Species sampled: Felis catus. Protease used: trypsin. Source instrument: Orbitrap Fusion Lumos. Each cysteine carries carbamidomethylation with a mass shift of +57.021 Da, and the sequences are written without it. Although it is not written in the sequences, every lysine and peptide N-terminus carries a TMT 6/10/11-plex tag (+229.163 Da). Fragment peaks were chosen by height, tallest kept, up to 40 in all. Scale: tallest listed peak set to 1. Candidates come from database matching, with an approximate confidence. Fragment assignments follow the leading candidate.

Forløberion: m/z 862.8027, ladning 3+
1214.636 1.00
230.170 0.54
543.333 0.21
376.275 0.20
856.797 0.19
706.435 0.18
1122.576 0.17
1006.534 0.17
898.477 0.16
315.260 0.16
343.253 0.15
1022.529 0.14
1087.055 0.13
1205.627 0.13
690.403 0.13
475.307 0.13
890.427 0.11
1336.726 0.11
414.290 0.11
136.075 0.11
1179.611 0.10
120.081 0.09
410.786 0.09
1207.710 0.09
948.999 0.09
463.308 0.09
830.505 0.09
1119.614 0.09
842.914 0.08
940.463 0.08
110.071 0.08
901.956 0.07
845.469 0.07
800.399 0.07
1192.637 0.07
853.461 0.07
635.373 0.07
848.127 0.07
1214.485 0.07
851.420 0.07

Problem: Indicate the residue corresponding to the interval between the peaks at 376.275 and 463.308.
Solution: It works out to 87.033, which fits serine (S) (residue mass 87.032).

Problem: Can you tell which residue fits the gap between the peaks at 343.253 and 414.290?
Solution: The gap equals 71.037 and corresponds to alanine (A), which has a residue mass of 71.037.

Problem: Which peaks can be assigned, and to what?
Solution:
  376.275 y1 +K
  463.308 y2 +S
  410.786 y3++ +K
  475.307 y4++ +E
  1336.726 y7 +EEE
  898.477 y11++
  948.999 y12++ +T
  1022.529 y13++ +F
  1087.055 y14++ +E
  1122.576 y15++ +A
  343.253 b1 +I
  414.290 b2 +A
  543.333 b3 +E
  690.403 b4 +F
  1006.534 b7 +TTN
  1119.614 b8 +L
  315.260 a1
  856.797 precursor-H2O+++
  120.081 imm F
  230.170 tag ion

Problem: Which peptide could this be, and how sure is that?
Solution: IAEFTTNLMEEEEKSK
Conf.: confident

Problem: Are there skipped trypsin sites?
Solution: No cut occurred after K14, so the count is 1.

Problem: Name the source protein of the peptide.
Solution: Myosin-9 (MYH9, A0ABI7YXZ1), residues 1022 to 1037.

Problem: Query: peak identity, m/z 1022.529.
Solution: The signal at m/z 1022.529 corresponds to y13++, namely the last 13 residues (FTTNLMEEEEKSK), charge 2+.